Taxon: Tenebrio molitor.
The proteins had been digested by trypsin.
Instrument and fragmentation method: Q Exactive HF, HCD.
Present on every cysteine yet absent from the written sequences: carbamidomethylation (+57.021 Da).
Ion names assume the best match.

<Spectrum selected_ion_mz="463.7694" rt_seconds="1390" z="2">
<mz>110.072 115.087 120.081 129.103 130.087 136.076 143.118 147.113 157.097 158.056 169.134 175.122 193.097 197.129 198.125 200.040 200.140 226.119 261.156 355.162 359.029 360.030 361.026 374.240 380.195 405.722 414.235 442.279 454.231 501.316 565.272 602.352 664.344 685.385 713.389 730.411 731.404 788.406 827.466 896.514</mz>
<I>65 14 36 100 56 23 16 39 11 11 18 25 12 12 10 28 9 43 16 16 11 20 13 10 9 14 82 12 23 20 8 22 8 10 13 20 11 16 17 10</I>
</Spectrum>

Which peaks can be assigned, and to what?
m/z 147.113: y1
m/z 261.156: y2
m/z 374.240: y3
m/z 602.352: y5
m/z 730.411: y6
m/z 827.466: y7
m/z 414.235: y7^2
m/z 197.129: b2
m/z 454.231: b4
m/z 129.103: y1-H2O
m/z 130.087: y1-NH3
m/z 713.389: y6-NH3
m/z 405.722: y7-NH3^2
m/z 169.134: a2
m/z 355.162: internal PQE

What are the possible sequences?
VPQEVLNK (0.99)

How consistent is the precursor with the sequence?
By calculation the m/z is 463.7689, which means an error of +1.0 ppm.